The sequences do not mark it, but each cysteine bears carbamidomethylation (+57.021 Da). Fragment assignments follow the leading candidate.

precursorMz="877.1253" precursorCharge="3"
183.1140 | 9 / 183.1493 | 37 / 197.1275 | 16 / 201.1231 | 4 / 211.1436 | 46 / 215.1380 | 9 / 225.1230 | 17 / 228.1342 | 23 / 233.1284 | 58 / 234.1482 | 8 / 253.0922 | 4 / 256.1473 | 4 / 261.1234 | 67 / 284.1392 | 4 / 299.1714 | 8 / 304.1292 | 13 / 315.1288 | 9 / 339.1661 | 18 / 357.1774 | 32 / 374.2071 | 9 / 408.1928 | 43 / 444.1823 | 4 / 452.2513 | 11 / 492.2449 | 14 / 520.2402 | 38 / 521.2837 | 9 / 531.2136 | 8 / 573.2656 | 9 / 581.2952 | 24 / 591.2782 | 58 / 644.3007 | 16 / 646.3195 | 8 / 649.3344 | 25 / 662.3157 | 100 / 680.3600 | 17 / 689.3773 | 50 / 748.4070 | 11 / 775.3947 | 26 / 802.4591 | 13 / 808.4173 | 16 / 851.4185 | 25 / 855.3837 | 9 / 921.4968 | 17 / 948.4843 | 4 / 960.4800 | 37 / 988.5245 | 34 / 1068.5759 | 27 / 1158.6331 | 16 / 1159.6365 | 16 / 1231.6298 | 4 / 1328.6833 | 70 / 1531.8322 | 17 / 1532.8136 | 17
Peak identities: 234.1482 y2 +SK; 452.2513 y4 +AF; 581.2952 y5 +E; 680.3600 y6 +V; 808.4173 y7 +Q; 921.4968 y8 +L; 1068.5759 y9 +F; 1231.6298 y10 +Y; 1328.6833 y11 +P; 357.1774 b3 +[+42.0106]-LSN; 520.2402 b4 +Y; 591.2782 b5 +A; 662.3157 b6 +A; 775.3947 b7 +L; 960.4800 b9 +NA; 225.1230 b2-H2O; 339.1661 b3-H2O; 573.2656 b5-H2O; 644.3007 b6-H2O; 215.1380 a2; 492.2449 a4; 183.1493 int. LP-CO; 211.1436 int. LP; 228.1342 int. LN; 233.1284 int. PY-CO; 261.1234 int. PY; 299.1714 int. ALN; 315.1288 int. NAE; 374.2071 int. LPY; 408.1928 int. PYF; 649.3344 int. PYFLQ; 748.4070 int. PYFLQV
Hits:
  [+42.0106]-LSNYAALNAEVLPYFLQVEAFSK, very likely, 90%
PTMs: acetylation on the N-terminus | Elemental formula: C124H185N27O36 | Monoisotopic mass: 2628.3476 Da | Mass error: +2.5 ppm | Explained intensity: 76% | Cleavages seen: 15 of 22 | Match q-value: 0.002 | Precursor neutral mass: 2628.354 Da

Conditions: Source organism: Arabidopsis thaliana. Sample details: strain: Col-0; material: roots; treatment: naphthyl acetic acid; dose: 5 µM; time: 3 days after treatment (17 days growth); medium: 0.3x Murashige and Skoog, 1% sucrose, liquid; extract: anti-GFP co-immunoprecipitation of crosslinked microsomes. Enzymatic digestion was performed using trypsin. Acquisition instrument: Q Exactive.